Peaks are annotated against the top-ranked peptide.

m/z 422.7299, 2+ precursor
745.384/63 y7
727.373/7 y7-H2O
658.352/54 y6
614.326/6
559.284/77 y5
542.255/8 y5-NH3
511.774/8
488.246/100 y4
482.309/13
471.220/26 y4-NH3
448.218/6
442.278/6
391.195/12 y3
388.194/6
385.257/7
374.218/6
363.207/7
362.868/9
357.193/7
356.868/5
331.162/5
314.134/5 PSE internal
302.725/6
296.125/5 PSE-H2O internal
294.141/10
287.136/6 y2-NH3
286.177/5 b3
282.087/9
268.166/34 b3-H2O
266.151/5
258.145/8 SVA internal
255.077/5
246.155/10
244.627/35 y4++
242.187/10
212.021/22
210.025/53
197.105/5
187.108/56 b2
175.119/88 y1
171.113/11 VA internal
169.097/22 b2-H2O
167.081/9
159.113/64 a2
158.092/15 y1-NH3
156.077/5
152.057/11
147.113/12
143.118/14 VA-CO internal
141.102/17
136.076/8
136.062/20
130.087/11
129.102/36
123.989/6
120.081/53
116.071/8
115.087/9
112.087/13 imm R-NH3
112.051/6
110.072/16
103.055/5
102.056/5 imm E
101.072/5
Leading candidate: VSVAPSER
Match probability: 99%
Elemental formula: C35H61N11O13
Calculated mass: 843.4450 Da
Mass error: +0.3 ppm
Cleavages seen: 6 of 7
Species: Neurospora crassa
Observed mass: 843.445 Da
Residues whose order the peaks leave open: S6-E7

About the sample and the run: This sample is of Neurospora crassa origin. Sample details: strain: FGSC 2489; genotype: wild type; medium: Vogel's salts, pre-grown on 2% sucrose; treatment: glucomannodextrins; dose: 2 mM; time: 2 minute; extract: IMAC phosphopeptide enrichment. enzyme=trypsin. Source instrument: Q Exactive.